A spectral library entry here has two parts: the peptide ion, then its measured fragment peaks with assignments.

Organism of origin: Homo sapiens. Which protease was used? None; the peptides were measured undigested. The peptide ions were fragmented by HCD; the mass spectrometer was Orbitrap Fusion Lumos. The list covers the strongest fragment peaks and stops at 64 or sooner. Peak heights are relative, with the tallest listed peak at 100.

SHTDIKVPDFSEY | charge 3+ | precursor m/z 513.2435
110.071	4	imm. H
119.049	4	?
120.081	31	imm. F
123.044	5	?
129.102	16	?
132.102	6	?
136.076	74	imm. Y
147.044	6	?
165.055	57	?
182.081	100	y1
185.092	7	int(PD-CO)
197.103	7	a2
199.071	6	int(TD-H2O)
208.072	9	?
213.087	35	int(PD)
217.082	8	int(TD)
225.098	57	b2
230.114	5	?
235.107	5	int(FS)
245.128	5	?
247.108	13	?
293.113	28	y2-H2O
326.146	10	b3
332.160	6	?
341.698	5	?
346.185	7	?
360.155	18	int(PDF)
377.178	5	?
407.189	6	?
429.177	5	?
441.173	22	b4
447.185	6	int(PDFS)
491.234	4	?
497.254	12	b9^2
521.255	5	?
524.261	12	?
526.262	9	a5
536.245	6	b5-H2O
547.785	5	?
554.256	26	b5
556.792	7	?
557.330	7	?
558.220	5	?
561.783	5	b10-H2O^2
564.768	6	?
570.788	8	b10^2
576.230	8	int(PDFSE)
595.298	11	?
605.299	8	b11-H2O^2
614.305	6	b11^2
620.286	6	?
629.291	6	?
669.819	7	b12-H2O^2
682.386	9	?
694.293	9	?
696.347	12	?
703.334	8	?
761.397	7	?
762.401	14	?
763.406	17	b7-H2O
781.417	11	b7
850.444	8	?
916.471	5	?
979.491	4	?
How sure: confident, 99%

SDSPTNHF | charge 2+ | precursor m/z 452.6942
110.071	62	imm. H
115.050	13	?
120.081	34	imm. F
129.102	98	?
131.082	20	?
136.076	66	?
143.118	72	?
147.113	10	?
153.102	82	?
157.061	58	?
157.097	14	?
165.055	11	?
166.053	9	?
166.086	21	y1
171.076	18	?
171.113	19	?
173.092	12	?
175.071	60	a2
181.097	33	?
182.081	16	?
185.092	25	?
189.087	20	?
203.066	100	b2
213.087	13	?
230.150	13	?
252.109	14	?
283.129	13	?
290.098	11	b3
303.145	41	y2
308.148	60	y5^2
334.147	11	?
336.257	13	?
342.659	40	y6-H2O^2
347.122	11	?
351.664	12	y6^2
353.157	13	int(TNH)
361.135	14	?
375.153	39	?
377.691	26	?
389.168	96	?
391.184	15	?
391.687	16	?
400.694	12	?
417.189	18	y3
422.213	16	?
450.210	16	int(PTNH)
457.232	11	?
482.225	56	?
501.211	14	y4-NH3
518.236	43	y4
528.219	12	?
537.241	17	?
539.741	9	?
588.265	12	?
597.279	12	y5-H2O
598.265	11	y5-NH3
615.289	89	y5
645.310	19	?
673.353	14	?
684.309	13	y6-H2O
685.299	11	y6-NH3
702.320	53	y6
774.397	11	?
857.391	10	?
How sure: confident, 99%

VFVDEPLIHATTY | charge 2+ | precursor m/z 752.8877
110.071	5	imm. H
120.081	42	imm. F
127.087	4	?
129.102	8	?
136.076	5	imm. Y
143.082	3	?
155.082	5	?
171.077	7	?
182.081	8	y1
209.103	9	int(HA)
215.103	7	int(VD)
219.149	100	a2
226.119	3	?
245.077	7	int(DE)
247.144	79	b2
251.150	3	int(IH)
283.128	8	y2
310.151	3	int(HAT)
336.256	3	?
344.145	13	int(VDE)
346.211	4	b3
362.171	8	int(FVD)
401.167	3	?
455.213	4	y4
461.241	6	b4
461.286	7	int(PLIH)
491.214	9	int(FVDE)
532.325	10	int(PLIHA)
568.302	3	?
574.262	7	y5-H2O
592.273	36	y5
615.363	3	?
633.373	6	int(PLIHAT)
661.371	3	?
667.367	4	?
687.345	3	?
705.357	16	y6
716.410	4	?
724.414	3	?
734.419	7	?
744.401	3	?
776.392	10	?
804.427	8	?
875.463	10	?
877.441	8	?
897.485	7	y8-H2O
915.494	50	y8
942.462	4	?
958.507	3	?
960.481	5	?
976.509	7	?
978.490	4	?
1026.527	11	y9-H2O
1044.537	11	y9
1059.552	4	?
1077.556	3	?
1123.545	4	?
1141.549	5	y10-H2O
1159.563	34	y10
1222.635	4	?
1240.618	4	y11-H2O
1258.631	35	y11
1405.705	4	y12
1406.705	4	y12 isotope
How sure: confident, 99%

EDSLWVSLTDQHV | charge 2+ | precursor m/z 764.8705
110.071	6	imm. H
120.081	13	?
129.102	12	?
136.075	10	?
159.092	12	imm. W
171.076	6	?
173.128	5	?
178.216	12	?
197.128	5	?
201.123	9	?
216.112	6	?
229.118	10	?
242.150	36	?
244.095	4	?
244.108	28	?
245.077	6	b2
255.145	15	y2
292.129	27	?
296.087	8	?
314.098	17	b3-H2O
327.239	10	?
332.109	16	b3
339.166	5	?
342.202	9	?
355.234	9	?
357.176	15	?
366.177	8	y3-NH3
379.176	6	?
381.176	4	?
383.202	4	y3
391.198	10	y7-H2O^2
399.188	6	?
407.171	37	?
417.197	5	int(SLTD)
424.198	19	?
427.181	14	b4-H2O
442.265	13	?
452.251	11	?
470.261	35	?
504.208	4	?
507.234	15	?
522.291	5	?
535.230	100	?
555.350	8	?
583.345	9	?
599.279	8	y5
603.281	7	a5
606.304	39	?
613.262	6	b5-H2O
631.272	7	b5
634.298	90	?
635.285	6	?
652.310	5	?
682.314	6	?
694.355	5	y6-H2O
712.361	8	y6
747.383	7	?
748.369	15	?
781.385	11	y7-H2O
799.396	38	y7
854.683	4	?
893.452	5	?
898.464	36	y8
1084.540	24	y9
How sure: confident, 99%

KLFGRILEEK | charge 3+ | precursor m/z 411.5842
110.071	12	?
120.081	38	imm. F
122.055	8	?
123.117	13	?
129.102	100	y1-H2O
130.086	36	y1-NH3
136.076	13	?
147.113	36	y1
157.097	7	?
171.125	15	?
173.128	9	?
184.074	6	?
184.133	6	?
186.087	9	?
197.165	24	?
202.107	32	?
210.149	11	?
212.165	6	?
225.160	6	b2-NH3
228.159	61	?
233.165	17	?
240.134	14	?
244.165	8	?
258.145	37	y2-H2O
260.197	8	?
270.133	7	?
271.154	7	?
276.155	22	y2
278.185	6	?
284.186	9	?
284.683	10	?
310.679	6	?
312.715	23	?
341.243	6	?
387.187	8	y3-H2O
393.205	18	?
405.907	12	prec-NH3^3
474.282	9	int(LFGR)
476.287	9	?
485.287	7	?
496.283	49	y8^2
541.349	26	?
543.820	7	b9^2
544.351	9	?
552.824	54	y9^2
569.344	8	?
587.366	13	?
655.375	7	?
685.391	9	?
688.414	11	?
698.383	6	?
700.450	8	?
716.409	41	?
801.502	11	?
817.458	12	?
829.493	38	?
844.489	22	y7
845.455	22	?
863.468	16	?
930.541	14	?
958.534	24	?
974.538	6	y8-NH3
976.545	11	?
991.560	18	y8
How sure: confident, 99%